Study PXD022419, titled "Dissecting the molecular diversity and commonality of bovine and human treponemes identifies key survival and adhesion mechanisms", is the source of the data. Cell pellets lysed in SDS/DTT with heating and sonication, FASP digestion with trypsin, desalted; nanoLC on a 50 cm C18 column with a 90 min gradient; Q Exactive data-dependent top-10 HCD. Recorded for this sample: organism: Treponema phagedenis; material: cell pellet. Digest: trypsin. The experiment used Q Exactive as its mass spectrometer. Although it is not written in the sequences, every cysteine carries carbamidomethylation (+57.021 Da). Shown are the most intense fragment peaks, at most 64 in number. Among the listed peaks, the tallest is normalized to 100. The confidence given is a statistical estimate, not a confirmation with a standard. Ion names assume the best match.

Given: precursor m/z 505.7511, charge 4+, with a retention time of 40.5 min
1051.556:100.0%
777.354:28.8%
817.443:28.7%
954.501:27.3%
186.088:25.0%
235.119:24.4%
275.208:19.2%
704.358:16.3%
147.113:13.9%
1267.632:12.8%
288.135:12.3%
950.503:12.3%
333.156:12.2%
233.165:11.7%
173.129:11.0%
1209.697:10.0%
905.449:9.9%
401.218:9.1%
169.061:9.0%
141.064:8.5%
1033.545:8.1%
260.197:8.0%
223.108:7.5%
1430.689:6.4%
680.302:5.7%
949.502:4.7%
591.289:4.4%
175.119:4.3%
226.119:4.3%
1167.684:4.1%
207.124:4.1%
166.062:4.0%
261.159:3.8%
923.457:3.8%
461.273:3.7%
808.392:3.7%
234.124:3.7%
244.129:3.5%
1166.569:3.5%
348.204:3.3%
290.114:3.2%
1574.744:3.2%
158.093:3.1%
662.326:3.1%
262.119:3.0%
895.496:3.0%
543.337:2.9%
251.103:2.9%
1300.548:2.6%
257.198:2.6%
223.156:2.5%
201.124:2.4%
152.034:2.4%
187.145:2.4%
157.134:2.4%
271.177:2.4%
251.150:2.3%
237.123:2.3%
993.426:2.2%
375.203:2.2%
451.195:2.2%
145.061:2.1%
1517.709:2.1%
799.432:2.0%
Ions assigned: 147.113 y1; 275.208 y2; 461.273 y4; 704.358 y6; 817.443 y7; 954.501 y8; 1051.556 y9; 1267.632 y11; 1574.744 y14; 186.088 b2; 333.156 b3; 257.198 y2-H2O; 799.432 y7-H2O; 1033.545 y9-H2O; 169.061 b2-NH3; 158.093 a2; 145.061 int. GS; 207.124 int. PH-CO; 223.108 int. SY-CO; 223.156 int. HI-CO; 233.165 int. FL-CO; 234.124 int. NF-CO; 235.119 int. PH; 244.129 int. DK; 251.103 int. SY; 251.150 int. HI; 261.159 int. FL; 262.119 int. NF; 348.204 int. PHI; 375.203 int. NFL; 451.195 int. TDPH; 591.289 int. PHINE; 662.326 int. PHINEA
Best candidate: ANFLGSYTDPHINEADKK (99%)
Modifications: none; Chemical formula: C89H134N24O30; Precursor error: +2.7 ppm; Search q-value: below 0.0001